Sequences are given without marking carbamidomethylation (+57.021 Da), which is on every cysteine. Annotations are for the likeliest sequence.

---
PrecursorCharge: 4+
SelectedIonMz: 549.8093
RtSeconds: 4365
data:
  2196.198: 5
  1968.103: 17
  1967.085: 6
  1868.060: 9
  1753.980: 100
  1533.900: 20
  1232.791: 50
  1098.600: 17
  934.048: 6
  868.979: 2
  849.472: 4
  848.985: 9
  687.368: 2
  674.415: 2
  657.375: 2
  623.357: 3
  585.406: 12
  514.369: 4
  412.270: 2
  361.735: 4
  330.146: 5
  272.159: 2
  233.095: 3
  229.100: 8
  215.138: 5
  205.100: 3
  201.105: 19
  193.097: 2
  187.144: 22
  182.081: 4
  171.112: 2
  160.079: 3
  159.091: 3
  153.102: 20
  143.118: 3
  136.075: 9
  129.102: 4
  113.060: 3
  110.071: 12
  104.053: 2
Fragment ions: y4 = 514.369, y5 = 585.406, y6++ = 361.735, y11 = 1232.791, y12++ = 674.415, y13 = 1533.900, y14++ = 848.985, y15 = 1753.980, y16++ = 934.048, y17 = 1968.103, b2 = 229.100, b3 = 330.146, y15-NH3++ = 868.979, a2 = 201.105, parent++ = 1098.600, parent = 2196.198, internal-LG-CO = 143.118, internal-LG = 171.112, internal-TL-CO = 187.144, internal-MT-CO = 205.100, internal-TL = 215.138, internal-MT = 233.095, internal-TLG = 272.159, imm M = 104.053, imm H = 110.071, imm Y = 136.075, imm W = 159.091
Hits:
1) PMTLGYWDIRGLAHAIRLL - almost certain
Modified residues: none
Chemical formula: C102H162N28O24S
Calculated mass: 2195.2037 Da
Intensity explained: 84%
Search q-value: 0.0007
Residues the ladder does not order: P1-M2, I9-A13, I16-L19

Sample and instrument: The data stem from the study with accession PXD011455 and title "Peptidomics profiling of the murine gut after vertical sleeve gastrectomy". Sample: Mus musculus. Recorded for this sample: extract: 80% acetonitrile supernatant, HLB solid phase extraction, reduced and alkylated peptides. Keep in mind that nobody digested this sample with a protease before measuring it. Run on Q Exactive.